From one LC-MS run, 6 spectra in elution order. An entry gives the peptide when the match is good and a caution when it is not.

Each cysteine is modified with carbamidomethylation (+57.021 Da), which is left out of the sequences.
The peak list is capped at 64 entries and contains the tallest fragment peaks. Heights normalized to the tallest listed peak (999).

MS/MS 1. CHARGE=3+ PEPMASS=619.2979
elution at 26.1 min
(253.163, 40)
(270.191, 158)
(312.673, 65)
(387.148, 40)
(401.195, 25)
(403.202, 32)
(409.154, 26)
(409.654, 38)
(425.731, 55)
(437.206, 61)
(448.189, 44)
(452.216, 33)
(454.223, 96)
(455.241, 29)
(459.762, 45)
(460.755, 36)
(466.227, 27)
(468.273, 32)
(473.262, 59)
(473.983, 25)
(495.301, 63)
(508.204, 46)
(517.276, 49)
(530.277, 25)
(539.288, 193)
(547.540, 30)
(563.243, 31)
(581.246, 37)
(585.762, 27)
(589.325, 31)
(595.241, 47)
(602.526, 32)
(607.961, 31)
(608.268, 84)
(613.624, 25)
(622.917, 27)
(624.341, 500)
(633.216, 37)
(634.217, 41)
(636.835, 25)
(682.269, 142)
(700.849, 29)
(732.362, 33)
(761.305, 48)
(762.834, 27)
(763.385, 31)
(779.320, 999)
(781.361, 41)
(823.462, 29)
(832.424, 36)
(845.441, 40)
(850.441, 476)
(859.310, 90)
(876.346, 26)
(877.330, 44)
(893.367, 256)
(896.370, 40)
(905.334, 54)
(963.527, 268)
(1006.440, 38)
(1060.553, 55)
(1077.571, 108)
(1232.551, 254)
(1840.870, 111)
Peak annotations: nothing assigned
Peptide call: unknown
Measured neutral mass: 1854.872 Da

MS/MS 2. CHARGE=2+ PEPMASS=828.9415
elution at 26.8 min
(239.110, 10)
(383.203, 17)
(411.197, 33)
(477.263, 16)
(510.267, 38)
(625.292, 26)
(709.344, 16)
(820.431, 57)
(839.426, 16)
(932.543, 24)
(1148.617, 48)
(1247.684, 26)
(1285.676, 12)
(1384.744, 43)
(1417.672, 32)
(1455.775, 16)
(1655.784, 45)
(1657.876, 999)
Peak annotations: 932.543 = b8; 1148.617 = b10 +DT; 820.431 = precursor-NH3 2+
Peptide call: MVSFIRVVDTAYAGK
How sure: 50%
Measured neutral mass: 1655.868 Da

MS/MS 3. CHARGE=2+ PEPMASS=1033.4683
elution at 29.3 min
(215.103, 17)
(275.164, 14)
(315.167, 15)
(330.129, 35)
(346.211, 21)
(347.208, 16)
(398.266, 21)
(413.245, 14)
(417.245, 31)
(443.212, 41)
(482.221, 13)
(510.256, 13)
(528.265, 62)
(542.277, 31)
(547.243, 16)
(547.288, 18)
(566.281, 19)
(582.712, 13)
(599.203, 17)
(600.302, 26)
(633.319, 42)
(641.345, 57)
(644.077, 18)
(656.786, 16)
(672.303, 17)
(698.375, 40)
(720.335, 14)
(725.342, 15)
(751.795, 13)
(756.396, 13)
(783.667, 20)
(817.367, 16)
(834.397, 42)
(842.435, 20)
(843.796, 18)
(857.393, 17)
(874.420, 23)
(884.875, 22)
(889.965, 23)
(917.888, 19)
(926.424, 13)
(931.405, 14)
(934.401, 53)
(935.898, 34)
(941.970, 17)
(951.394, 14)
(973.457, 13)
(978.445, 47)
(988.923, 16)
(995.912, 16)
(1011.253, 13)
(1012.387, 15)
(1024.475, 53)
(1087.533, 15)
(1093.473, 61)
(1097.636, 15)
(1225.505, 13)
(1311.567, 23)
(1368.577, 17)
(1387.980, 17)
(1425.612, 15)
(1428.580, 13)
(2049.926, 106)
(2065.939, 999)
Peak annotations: nothing assigned
Peptide call: none found
Measured neutral mass: 2064.922 Da

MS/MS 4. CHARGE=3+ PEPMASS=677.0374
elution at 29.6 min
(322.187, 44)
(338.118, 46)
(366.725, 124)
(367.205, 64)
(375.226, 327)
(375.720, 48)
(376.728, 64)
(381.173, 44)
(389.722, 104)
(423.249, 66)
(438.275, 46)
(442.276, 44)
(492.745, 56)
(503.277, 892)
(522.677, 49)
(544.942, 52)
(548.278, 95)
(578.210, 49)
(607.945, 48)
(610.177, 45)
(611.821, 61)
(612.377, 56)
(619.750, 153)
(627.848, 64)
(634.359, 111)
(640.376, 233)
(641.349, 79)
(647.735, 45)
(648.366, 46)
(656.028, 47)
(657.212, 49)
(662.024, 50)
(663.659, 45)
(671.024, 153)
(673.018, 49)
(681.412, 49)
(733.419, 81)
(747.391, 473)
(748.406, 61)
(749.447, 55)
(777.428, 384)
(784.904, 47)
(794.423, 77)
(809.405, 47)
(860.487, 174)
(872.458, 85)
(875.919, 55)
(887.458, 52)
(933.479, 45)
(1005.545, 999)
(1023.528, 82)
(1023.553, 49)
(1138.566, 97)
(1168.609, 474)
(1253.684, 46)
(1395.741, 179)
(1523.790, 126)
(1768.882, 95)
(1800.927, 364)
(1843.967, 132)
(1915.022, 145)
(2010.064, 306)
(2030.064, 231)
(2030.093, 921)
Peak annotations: nothing assigned
Peptide call: unknown
Measured neutral mass: 2028.090 Da
A peptide near this m/z would explain some peaks: LATRPTHLDYLNQSTGLK, charge 3, m/z 676.70; its peaks: 442.276 = b4; 640.376 = b6; 860.487 = y8; 1005.545 = b9; 1023.553 = y9; 1138.566 = y10; 1168.609 = b10; 1395.741 = b12; 1523.790 = b13; 1843.967 = y16

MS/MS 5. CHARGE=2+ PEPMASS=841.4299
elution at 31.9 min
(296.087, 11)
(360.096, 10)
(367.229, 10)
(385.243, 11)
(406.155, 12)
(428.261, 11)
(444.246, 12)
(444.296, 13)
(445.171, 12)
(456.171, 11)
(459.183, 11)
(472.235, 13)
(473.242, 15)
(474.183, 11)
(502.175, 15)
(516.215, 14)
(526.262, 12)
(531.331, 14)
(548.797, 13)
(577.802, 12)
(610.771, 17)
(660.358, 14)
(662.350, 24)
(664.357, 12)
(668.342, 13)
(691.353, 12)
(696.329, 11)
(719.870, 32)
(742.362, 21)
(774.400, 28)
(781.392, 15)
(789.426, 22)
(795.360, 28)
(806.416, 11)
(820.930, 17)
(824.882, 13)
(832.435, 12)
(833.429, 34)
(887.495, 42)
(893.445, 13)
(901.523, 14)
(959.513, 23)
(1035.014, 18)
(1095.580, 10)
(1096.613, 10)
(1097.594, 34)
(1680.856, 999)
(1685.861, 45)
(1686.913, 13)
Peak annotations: nothing assigned
Peptide call: no confident match
Measured neutral mass: 1680.845 Da

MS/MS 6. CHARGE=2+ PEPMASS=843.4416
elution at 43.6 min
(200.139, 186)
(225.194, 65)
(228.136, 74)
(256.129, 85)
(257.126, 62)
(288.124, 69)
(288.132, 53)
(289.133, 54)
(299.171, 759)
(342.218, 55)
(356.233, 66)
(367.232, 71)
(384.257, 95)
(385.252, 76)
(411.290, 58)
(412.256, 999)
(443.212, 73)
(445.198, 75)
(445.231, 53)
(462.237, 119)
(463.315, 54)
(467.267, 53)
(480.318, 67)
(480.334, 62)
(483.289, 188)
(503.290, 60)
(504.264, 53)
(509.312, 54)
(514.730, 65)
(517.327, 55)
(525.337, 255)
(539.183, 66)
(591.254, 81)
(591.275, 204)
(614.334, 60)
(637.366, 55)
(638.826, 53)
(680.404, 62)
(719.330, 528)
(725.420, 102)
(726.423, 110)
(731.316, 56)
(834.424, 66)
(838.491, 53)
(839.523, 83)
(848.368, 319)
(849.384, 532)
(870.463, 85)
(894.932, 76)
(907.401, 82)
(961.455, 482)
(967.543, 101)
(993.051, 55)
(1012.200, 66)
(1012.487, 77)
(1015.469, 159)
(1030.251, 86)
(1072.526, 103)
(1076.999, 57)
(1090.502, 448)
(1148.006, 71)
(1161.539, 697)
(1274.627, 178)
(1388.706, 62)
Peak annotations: nothing assigned
Peptide call: unknown
Measured neutral mass: 1684.869 Da

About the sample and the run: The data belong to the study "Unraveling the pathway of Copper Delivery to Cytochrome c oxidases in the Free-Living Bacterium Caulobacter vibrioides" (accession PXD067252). Organism: Caulobacter vibrioides NA1000. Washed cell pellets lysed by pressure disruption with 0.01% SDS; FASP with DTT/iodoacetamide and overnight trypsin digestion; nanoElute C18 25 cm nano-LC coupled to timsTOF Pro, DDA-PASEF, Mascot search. Experimental condition: strain: NA1000; material: whole cells. Digestion was done with trypsin. Instrument for these spectra: timsTOF Pro.